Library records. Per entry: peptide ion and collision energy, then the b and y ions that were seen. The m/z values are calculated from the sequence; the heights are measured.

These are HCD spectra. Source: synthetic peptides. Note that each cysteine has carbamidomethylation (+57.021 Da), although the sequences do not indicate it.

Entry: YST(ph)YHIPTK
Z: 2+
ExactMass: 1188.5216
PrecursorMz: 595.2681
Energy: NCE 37
peak_list:
  147.113: 37  # y1
  248.160: 25  # y2
  251.103: 9  # b2
  298.182: 8  # y5^2+
  345.213: 100  # y3
  379.713: 6  # y6^2+
  432.117: 5  # b3
  458.297: 26  # y4
  595.356: 17  # y5
  732.239: 8  # b5
  758.420: 13  # y6

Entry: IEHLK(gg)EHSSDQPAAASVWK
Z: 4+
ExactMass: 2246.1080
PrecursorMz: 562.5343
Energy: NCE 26
peak_list:
  147.113: 2  # y1
  243.134: 2  # b2
  295.668: 1  # y5^2+
  331.187: 1  # y6^2+
  333.192: 7  # y2
  380.193: 3  # b3
  415.232: 17  # y8^2+
  432.261: 2  # y3
  473.560: 10  # b11^3+
  493.277: 2  # b4
  505.911: 4  # b12^3+
  519.293: 11  # y4
  529.590: 4  # b13^3+
  553.269: 4  # b14^3+
  590.330: 20  # y5
  645.807: 11  # b10^2+
  661.367: 52  # y6
  692.336: 2  # y13^2+
  709.837: 100  # b11^2+
  732.404: 9  # y7
  758.363: 1  # b12^2+
  793.882: 9  # b13^2+
  829.457: 7  # y8

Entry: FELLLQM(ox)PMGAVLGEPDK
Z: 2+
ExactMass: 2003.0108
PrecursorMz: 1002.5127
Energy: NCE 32
peak_list:
  147.113: 10  # y1
  262.140: 8  # y2
  277.118: 79  # b2
  359.193: 45  # y3
  390.202: 80  # b3
  503.286: 30  # b4
  545.257: 20  # y5
  616.370: 6  # b5
  658.341: 27  # y6
  744.429: 8  # b6
  757.409: 9  # y7
  828.446: 6  # y8
  885.468: 15  # y9
  1113.561: 100  # y11
  1247.616: 7  # b11
  1260.596: 29  # y12
  1388.655: 21  # y13
  1501.739: 11  # y14

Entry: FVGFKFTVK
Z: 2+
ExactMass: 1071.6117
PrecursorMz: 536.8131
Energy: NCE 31
peak_list:
  147.113: 17  # y1
  246.181: 3  # y2
  247.144: 22  # b2
  304.166: 8  # b3
  347.229: 3  # y3
  385.234: 1  # y6^2+
  413.745: 27  # y7^2+
  451.234: 1  # b4
  463.279: 26  # y8^2+
  494.297: 8  # y4
  579.329: 2  # b5
  622.392: 9  # y5
  726.397: 2  # b6
  769.461: 7  # y6
  826.482: 100  # y7
  925.551: 7  # y8
  926.513: 6  # b8

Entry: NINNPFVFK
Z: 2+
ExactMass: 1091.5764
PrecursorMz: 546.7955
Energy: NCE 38
peak_list:
  147.113: 75  # y1
  228.134: 39  # b2
  294.181: 98  # y2
  342.177: 14  # b3
  393.250: 50  # y3
  540.318: 20  # y4
  637.371: 100  # y5
  751.414: 18  # y6
  865.457: 37  # y7
  978.541: 7  # y8

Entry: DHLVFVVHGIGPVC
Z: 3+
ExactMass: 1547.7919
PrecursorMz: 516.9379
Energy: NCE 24
peak_list:
  179.048: 100  # y1
  253.093: 13  # b2
  278.117: 2  # y2
  366.177: 11  # b3
  465.246: 7  # b4
  502.769: 7  # b9^2+
  559.311: 7  # b10^2+
  587.822: 31  # b11^2+
  612.314: 2  # b5
  636.348: 9  # b12^2+
  685.883: 43  # b13^2+
  711.382: 2  # b6
  810.451: 1  # b7
  1117.615: 2  # b10
  1174.637: 2  # b11

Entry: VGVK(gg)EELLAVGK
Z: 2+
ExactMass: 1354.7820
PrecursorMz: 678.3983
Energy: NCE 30
peak_list:
  147.113: 13  # y1
  157.097: 9  # b2
  204.134: 100  # y2
  256.166: 5  # b3
  303.203: 41  # y3
  374.240: 45  # y4
  435.240: 2  # b7^2+
  487.324: 17  # y5
  491.782: 6  # b8^2+
  498.303: 23  # b4
  527.301: 3  # b9^2+
  550.819: 80  # y9^2+
  600.353: 51  # y10^2+
  627.346: 10  # b5
  628.864: 43  # y11^2+
  729.451: 27  # y7
  756.389: 7  # b6
  858.493: 81  # y8
  869.473: 18  # b7
  982.557: 16  # b8
  1053.594: 37  # b9
  1100.631: 36  # y9
  1152.662: 20  # b10
  1199.699: 4  # y10
  1209.684: 2  # b11
  1256.721: 7  # y11

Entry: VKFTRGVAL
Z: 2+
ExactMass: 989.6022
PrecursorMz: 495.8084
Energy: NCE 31
peak_list:
  132.102: 7  # y1
  203.139: 5  # y2
  228.171: 8  # b2
  345.208: 2  # b6^2+
  375.239: 2  # b3
  430.261: 4  # b8^2+
  446.274: 20  # y8^2+
  616.378: 12  # y6
  689.409: 2  # b6
  763.446: 100  # y7
  788.478: 4  # b7
  859.515: 3  # b8
  891.541: 7  # y8

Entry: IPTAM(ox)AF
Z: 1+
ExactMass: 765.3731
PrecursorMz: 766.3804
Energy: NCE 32
peak_list:
  211.144: 46  # b2
  312.192: 41  # b3
  383.229: 69  # b4
  384.159: 48  # y3
  530.264: 74  # b5
  601.301: 62  # b6
  653.296: 100  # y6

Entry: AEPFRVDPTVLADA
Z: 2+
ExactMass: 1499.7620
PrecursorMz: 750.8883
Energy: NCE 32
peak_list:
  201.087: 35  # b2
  205.082: 53  # y2
  276.119: 21  # y3
  389.203: 14  # y4
  507.256: 14  # b9^2+
  556.790: 22  # b10^2+
  601.309: 11  # b5
  602.322: 3  # y11^2+
  613.332: 4  # b11^2+
  686.372: 5  # y7
  700.378: 7  # b6
  815.405: 69  # b7
  1013.505: 51  # b9
  1112.573: 100  # b10
  1225.658: 25  # b11
  1296.695: 10  # b12
  1300.690: 8  # y12

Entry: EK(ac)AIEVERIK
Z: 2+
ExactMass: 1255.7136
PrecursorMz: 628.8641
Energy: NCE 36
peak_list:
  147.113: 27  # y1
  260.197: 2  # y2
  300.155: 47  # b2
  371.193: 23  # b3
  416.298: 16  # y3
  443.771: 4  # y7^2+
  479.290: 3  # y8^2+
  545.341: 21  # y4
  644.409: 46  # y5
  773.452: 88  # y6
  886.536: 57  # y7
  957.573: 100  # y8
  997.531: 2  # b8
  1110.615: 2  # b9